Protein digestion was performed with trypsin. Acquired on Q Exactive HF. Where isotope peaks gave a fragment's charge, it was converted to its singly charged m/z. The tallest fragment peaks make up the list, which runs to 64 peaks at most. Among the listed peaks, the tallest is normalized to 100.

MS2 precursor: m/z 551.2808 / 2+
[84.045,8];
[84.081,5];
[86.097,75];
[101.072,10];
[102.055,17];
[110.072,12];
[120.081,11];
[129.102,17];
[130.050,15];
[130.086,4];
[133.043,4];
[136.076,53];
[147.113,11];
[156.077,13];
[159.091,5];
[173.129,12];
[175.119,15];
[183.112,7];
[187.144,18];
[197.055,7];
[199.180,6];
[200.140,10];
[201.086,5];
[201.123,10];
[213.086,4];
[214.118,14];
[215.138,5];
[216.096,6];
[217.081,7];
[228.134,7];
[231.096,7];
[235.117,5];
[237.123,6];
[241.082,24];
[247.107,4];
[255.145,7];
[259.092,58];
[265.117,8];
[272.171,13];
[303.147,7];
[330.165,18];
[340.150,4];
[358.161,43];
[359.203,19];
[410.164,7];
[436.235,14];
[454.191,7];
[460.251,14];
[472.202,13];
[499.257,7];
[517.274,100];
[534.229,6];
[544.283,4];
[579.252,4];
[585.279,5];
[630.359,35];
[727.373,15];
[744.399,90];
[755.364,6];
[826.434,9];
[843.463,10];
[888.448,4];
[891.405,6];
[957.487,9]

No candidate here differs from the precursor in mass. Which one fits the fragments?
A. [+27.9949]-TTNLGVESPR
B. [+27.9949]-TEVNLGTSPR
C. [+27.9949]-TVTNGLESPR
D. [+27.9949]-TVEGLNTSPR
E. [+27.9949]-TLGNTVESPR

[+27.9949]-TEVNLGTSPR, candidate B. Ion matches (b and y): 6 for A, 12 for B, 5 for C, 7 for D and 4 for E.

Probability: 0.85
Other possibilities: T[+27.9949]EVNLGTSPR (confidence 0.05)
Labelled peaks under the best match: 84.05 [immonium E-18], 86.10 [immonium L/I], 102.06 [a1], 130.05 [b1], 175.12 [y1], 200.14 [internal-NL-28], 214.12 [internal-VN], 228.13 [internal-NL], 231.10 [a2], 241.08 [b2-18], 255.15 [y2-17], 259.09 [b2], 272.17 [y2], 330.17 [a3], 340.15 [b3-18], 358.16 [b3], 359.20 [y3], 454.19 [b4-18], 460.25 [y4], 472.20 [b4], 499.26 [y5-18], 517.27 [y5], 630.36 [y6], 727.37 [y7-17], 744.40 [y7], 826.43 [y8-17], 843.46 [y8]